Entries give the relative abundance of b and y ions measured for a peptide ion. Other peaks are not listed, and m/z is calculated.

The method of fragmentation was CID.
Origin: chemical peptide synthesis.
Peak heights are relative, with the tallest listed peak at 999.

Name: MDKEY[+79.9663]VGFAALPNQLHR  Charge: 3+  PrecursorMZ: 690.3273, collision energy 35
312.178	50	y2
374.125	20	b5^2+
375.170	20	b3
382.712	300	y6^2+
425.262	30	y3
439.254	80	y7^2+
474.772	40	y8^2+
504.212	20	b4
510.291	20	y9^2+
525.704	30	b8^2+
553.320	20	y4
561.222	50	b9^2+
583.825	20	y10^2+
596.741	140	b10^2+
612.336	30	y11^2+
653.283	80	b11^2+
661.870	30	y12^2+
667.363	80	y5
747.242	40	b5
764.416	999	y6
783.385	30	y13^2+
822.860	20	b14^2+
846.310	40	b6
847.906	60	y14^2+
877.500	90	y7
879.402	20	b15^2+
903.332	10	b7
911.954	30	y15^2+
948.537	150	y8
969.467	10	y16^2+
1019.574	20	y9
1050.400	40	b8
1121.437	50	b9
1192.474	130	b10
1305.558	80	b11

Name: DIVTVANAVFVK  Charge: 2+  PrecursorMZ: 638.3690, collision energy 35
229.118	130	b2
246.181	50	y2
328.187	140	b3
393.250	609	y3
429.234	120	b4
492.318	230	y4
524.313	310	y10^2+
528.303	160	b5
563.355	70	y5
599.340	150	b6
677.398	280	y6
713.383	20	b7
748.435	999	y7
784.420	140	b8
847.504	260	y8
883.488	360	b9
948.551	519	y9
1030.557	80	b10
1047.620	190	y10
1129.625	160	b11

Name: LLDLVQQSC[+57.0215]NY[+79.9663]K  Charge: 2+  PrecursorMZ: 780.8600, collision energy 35
227.175	20	b2
342.202	330	b3
390.142	130	y2
440.157	20	y6^2+
455.286	210	b4
504.185	210	y3
553.720	80	y8^2+
554.355	460	b5
610.263	110	y9^2+
664.216	230	y4
667.776	260	y10^2+
682.413	260	b6
724.318	120	y11^2+
751.248	999	y5
810.472	370	b7
879.307	160	y6
897.504	110	b8
1007.365	230	y7
1057.535	50	b9
1106.434	460	y8
1171.578	100	b10
1219.518	180	y9
1334.545	230	y10
1414.607	100	b11

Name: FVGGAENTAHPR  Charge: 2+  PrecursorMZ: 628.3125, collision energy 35
247.144	50	b2
272.172	450	y2
304.166	10	b3
361.187	10	b4
409.231	250	y3
432.224	30	b5
448.223	20	y8^2+
476.733	90	y9^2+
480.268	120	y4
505.244	999	y10^2+
554.778	170	y11^2+
561.267	40	b6
581.315	90	y5
675.310	10	b7
695.358	200	y6
776.357	20	b8
824.401	200	y7
847.394	50	b9
895.438	70	y8
952.460	50	y9
984.453	529	b10
1009.481	509	y10
1081.506	10	b11

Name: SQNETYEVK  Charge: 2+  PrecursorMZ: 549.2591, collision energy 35
216.098	220	b2
246.181	70	y2
330.141	20	b3
375.224	60	y3
441.714	20	y7^2+
459.183	80	b4
505.743	50	y8^2+
538.287	90	y4
560.231	10	b5
639.335	200	y5
723.294	20	b6
768.377	150	y6
852.337	60	b7
882.420	999	y7
951.405	80	b8

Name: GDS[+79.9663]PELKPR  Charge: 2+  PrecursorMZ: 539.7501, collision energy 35
175.119	30	y1
272.172	320	y2
321.700	10	y5^2+
340.054	70	b3
370.227	999	y6^2+
400.267	270	y3
453.726	440	y7^2+
511.239	40	y8^2+
513.351	210	y4
566.149	60	b5
642.393	20	y5
679.233	120	b6
739.446	300	y6
807.328	70	b7
904.381	20	b8

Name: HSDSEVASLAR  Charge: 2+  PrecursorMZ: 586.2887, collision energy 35
225.098	304	b2
340.125	87	b3
446.272	130	y4
517.309	261	y5
556.200	130	b5
616.378	304	y6
655.268	130	b6
726.305	87	b7
745.420	130	y7
832.452	565	y8
947.479	999	y9
997.458	87	b10
1034.511	956	y10